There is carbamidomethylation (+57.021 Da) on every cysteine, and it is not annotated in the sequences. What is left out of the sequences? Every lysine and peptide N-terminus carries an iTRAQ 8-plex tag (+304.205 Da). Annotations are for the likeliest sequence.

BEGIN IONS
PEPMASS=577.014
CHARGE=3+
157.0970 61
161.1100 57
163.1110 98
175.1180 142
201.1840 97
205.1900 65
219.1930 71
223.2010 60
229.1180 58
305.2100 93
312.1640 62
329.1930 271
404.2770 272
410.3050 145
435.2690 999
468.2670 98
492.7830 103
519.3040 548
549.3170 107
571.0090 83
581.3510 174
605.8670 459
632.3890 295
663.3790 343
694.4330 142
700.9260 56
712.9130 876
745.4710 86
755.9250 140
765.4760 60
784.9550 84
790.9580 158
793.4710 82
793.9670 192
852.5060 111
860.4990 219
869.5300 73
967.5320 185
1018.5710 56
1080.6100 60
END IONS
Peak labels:
175.1180: y1
329.1930: y3
869.5300: y8
435.2690: y8²⁺
492.7830: y9²⁺
549.3170: y10²⁺
605.8670: y11²⁺
663.3790: y12²⁺
404.2770: b1
519.3040: b2
632.3890: b3
745.4710: b4
860.4990: b5
1018.5710: b7
700.9260: b10²⁺
312.1640: y3-NH3
468.2670: y4-NH3
581.3510: y5-NH3
694.4330: y6-NH3
765.4760: y7-NH3
852.5060: y8-NH3
967.5320: y9-NH3
1080.6100: y10-NH3
571.0090: p-H2O³⁺
229.1180: internal-DI
305.2100: tag ion
Proposed sequence: VDILDSALLRPGR, high, 99%
Mods: only the fixed ones | Share of listed intensity explained: 70% | Bond coverage: 8 of 12 | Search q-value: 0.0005 | Protein: AAA+ ATPase domain-containing protein (PHATRDRAFT_17504, B7FPI1) | Location: 343-355

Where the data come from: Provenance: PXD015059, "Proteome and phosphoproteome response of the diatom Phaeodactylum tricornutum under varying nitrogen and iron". The sample is from Phaeodactylum tricornutum. Experimental condition: material: cells. Protein cleavage by trypsin. The mass spectrometer was LTQ Orbitrap Velos.